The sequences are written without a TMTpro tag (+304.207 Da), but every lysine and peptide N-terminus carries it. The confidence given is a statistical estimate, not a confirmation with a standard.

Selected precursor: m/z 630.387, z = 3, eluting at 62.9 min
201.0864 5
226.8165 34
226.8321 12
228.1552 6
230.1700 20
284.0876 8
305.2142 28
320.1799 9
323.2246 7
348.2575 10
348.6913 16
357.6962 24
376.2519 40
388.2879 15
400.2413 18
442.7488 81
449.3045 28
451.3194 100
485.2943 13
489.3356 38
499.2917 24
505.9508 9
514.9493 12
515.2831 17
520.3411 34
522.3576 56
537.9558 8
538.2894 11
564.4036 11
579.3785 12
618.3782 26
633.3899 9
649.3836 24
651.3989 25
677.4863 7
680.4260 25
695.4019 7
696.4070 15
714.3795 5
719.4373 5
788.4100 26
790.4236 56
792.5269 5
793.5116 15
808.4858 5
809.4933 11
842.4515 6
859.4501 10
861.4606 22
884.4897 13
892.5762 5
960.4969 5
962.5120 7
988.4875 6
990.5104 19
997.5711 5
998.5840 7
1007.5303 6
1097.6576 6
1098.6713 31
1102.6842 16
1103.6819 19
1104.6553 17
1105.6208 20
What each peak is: y1 +K (451.3194) | y2 +Q (579.3785) | y3 +T (680.4260) | y4 +I (793.5116) | y5 +V (892.5762) | b2 +HG (499.2917) | b5 +GTG (714.3795) | b5(2+) (357.6962) | b7 +LG (884.4897) | b7(2+) (442.7488) | b8 +L (997.5711) | b4-H2O(2+) (320.1799) | b5-H2O(2+) (348.6913) | cleaved tag (305.2142)
Candidate sequences:
1. HGGTGLGLVITQK: confident
Molecular formula: C72[13C]14H147N19[15N]4O23 | Monoisotopic mass: 1888.1391 Da | Explained intensity: 30% | Backbone bonds with an ion: 8 of 12 | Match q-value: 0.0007

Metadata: Digestion enzyme: trypsin. Which instrument? Orbitrap Fusion Lumos.